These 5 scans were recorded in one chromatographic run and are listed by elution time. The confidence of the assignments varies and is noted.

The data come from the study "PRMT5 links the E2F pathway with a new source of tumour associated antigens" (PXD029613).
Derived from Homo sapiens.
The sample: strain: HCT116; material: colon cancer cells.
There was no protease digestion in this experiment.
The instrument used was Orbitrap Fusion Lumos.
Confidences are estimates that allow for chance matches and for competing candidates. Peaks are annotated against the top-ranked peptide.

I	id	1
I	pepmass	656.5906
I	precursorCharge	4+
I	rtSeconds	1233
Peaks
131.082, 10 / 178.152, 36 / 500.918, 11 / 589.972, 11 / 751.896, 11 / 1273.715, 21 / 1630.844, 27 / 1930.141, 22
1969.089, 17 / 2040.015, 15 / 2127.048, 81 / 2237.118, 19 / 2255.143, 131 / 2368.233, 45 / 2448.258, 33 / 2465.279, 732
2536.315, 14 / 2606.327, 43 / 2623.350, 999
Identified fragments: precursor (2623.350); y22 (2465.279); y20 (2255.143); y19 (2127.048); y21 (2368.233); y22-NH3 (2448.258); y14 (1630.844); y11 (1273.715); y20-H2O (2237.118); y18 (2040.015); y23 (2536.315); y15 3+ (589.972); y13 2+ (751.896); a2 (131.082)
Ranked matches: {"SAPLKSSGQHQNDKGKNVRQRNSS": "high"}
Matched intensity: 94%
Species: Homo sapiens
Neutral mass: 2622.333 Da

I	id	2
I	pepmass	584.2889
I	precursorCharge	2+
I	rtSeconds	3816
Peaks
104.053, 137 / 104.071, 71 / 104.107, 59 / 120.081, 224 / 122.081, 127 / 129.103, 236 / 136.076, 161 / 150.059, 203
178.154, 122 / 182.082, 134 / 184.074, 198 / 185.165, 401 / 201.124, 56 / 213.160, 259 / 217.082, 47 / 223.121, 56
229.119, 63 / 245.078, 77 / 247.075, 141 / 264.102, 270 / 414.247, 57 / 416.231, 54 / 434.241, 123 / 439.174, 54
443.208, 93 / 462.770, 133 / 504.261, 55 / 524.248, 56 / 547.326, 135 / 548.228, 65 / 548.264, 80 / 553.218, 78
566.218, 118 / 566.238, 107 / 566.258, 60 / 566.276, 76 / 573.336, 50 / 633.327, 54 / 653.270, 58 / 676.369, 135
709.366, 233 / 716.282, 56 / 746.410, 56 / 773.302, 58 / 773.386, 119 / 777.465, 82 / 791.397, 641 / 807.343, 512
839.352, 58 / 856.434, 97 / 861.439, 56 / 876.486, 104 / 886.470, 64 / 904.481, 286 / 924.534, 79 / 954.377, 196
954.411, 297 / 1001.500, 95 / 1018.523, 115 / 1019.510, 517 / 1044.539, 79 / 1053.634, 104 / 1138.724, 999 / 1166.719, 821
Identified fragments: b7 (791.397); b8 (904.481); y2 (264.102); immonium F (120.081); y1 (150.059); y2-NH3 (247.075); immonium M (104.053); b6 (676.369); b5 (547.326); b4 (434.241); b7-H2O (773.386); b9 (1018.523); a8 (876.486); b9-NH3 (1001.500); b8-H2O (886.470); b4-H2O (416.231)
Ranked matches: {"ASKFIEDLNM": "very high"}
Matched intensity: 27%
Species: Homo sapiens
Neutral mass: 1166.563 Da

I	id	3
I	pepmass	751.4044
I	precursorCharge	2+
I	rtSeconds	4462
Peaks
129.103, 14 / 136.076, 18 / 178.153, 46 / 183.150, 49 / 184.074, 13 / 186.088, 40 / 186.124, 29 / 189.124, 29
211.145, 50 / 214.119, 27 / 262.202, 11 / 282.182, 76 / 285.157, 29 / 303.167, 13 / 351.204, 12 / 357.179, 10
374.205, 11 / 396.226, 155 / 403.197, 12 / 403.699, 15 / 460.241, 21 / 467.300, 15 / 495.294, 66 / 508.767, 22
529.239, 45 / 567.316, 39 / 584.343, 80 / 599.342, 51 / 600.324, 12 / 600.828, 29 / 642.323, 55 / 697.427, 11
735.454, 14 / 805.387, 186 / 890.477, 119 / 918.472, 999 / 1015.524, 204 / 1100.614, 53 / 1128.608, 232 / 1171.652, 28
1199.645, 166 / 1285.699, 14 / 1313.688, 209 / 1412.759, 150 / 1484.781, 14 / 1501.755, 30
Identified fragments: b7 (918.472); b9 (1128.608); b11 (1313.688); b8 (1015.524); b6 (805.387); b10 (1199.645); internal PIAN (396.226); b12 (1412.759); a7 (890.477); y6 (584.343); internal PIA (282.182); internal PIANV (495.294); b5 (642.323); a9 (1100.614); internal LP (211.145); internal LP-CO (183.150); b4 (529.239); internal AN (186.088); y6-NH3 (567.316); internal NV-CO (186.124); y2 (189.124); y3-H2O (285.157); a10 (1171.652); internal NV (214.119); immonium Y (136.076); a11 (1285.699); y3 (303.167); b10 2+ (600.324); b6 2+ (403.197); y7 (697.427); y4 (374.205); y4-NH3 (357.179)
Ranked matches: {"REQDIYLPIANVA": "very high"}
Matched intensity: 91%
Species: Homo sapiens
Neutral mass: 1500.794 Da

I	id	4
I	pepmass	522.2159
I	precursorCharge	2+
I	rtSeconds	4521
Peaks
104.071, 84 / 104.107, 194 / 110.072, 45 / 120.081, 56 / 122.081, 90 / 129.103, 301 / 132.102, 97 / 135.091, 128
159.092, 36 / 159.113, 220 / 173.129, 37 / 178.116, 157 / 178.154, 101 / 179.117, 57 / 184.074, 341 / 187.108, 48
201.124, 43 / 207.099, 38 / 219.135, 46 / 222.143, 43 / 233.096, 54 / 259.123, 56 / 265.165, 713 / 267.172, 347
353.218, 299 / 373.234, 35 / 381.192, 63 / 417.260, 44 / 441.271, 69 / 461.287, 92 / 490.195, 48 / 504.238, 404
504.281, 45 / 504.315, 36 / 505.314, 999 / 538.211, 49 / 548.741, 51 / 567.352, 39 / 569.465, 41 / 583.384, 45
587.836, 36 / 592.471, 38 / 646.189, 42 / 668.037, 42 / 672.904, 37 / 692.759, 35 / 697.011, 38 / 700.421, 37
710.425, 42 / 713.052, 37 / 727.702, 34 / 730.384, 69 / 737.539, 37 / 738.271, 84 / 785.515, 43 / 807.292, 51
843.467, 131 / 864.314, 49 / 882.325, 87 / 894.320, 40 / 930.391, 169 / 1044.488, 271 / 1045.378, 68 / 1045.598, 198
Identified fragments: no assignments
Ranked matches: none found
Neutral mass: 1042.417 Da

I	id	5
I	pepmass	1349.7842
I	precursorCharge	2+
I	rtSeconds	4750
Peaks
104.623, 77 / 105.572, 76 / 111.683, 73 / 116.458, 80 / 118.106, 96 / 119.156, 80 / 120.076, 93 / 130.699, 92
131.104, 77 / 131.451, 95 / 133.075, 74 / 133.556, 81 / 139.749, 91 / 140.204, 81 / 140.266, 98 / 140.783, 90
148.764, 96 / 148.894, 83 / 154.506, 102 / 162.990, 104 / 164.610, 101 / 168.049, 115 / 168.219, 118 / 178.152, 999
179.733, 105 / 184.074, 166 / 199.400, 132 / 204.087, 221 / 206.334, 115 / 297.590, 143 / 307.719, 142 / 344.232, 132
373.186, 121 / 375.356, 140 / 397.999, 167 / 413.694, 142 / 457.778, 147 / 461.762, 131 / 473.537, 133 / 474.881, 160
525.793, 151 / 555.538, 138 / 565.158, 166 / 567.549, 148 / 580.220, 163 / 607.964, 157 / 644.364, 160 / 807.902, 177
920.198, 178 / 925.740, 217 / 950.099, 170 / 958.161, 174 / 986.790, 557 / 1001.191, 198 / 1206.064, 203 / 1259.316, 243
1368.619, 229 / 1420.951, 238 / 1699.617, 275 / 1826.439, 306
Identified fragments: no assignments
Ranked matches: unassigned
Neutral mass: 2697.554 Da